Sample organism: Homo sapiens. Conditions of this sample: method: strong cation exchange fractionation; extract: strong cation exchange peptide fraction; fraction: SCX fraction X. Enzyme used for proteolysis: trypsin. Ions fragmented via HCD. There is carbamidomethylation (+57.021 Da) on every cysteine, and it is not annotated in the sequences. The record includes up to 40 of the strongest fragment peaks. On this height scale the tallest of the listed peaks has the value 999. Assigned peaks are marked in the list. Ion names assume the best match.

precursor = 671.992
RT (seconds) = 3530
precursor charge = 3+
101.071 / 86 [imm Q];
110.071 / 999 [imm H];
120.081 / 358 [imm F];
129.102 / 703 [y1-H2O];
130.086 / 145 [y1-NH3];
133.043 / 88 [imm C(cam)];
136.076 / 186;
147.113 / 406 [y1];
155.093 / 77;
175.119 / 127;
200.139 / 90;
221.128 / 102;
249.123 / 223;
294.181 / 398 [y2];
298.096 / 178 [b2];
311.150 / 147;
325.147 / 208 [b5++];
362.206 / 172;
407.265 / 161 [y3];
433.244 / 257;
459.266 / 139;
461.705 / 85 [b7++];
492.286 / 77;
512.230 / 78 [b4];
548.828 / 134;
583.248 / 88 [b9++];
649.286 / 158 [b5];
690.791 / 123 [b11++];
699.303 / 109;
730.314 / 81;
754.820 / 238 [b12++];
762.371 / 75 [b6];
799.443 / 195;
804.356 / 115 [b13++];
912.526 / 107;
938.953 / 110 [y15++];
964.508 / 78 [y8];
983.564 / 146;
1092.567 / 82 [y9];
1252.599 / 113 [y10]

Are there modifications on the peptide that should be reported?
Nope.

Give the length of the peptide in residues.
Its length is 16 residues.

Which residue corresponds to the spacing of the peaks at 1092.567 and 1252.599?
gap=160.032; residue=cysteine (C) with carbamidomethylation; residue mass=160.031

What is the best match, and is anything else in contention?
HCLTHICQDTNQVLFK (99%)

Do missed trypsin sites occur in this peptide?
Missed cleavages: none.

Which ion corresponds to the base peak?
The signal at m/z 110.071 is annotated imm H: the immonium ion of histidine.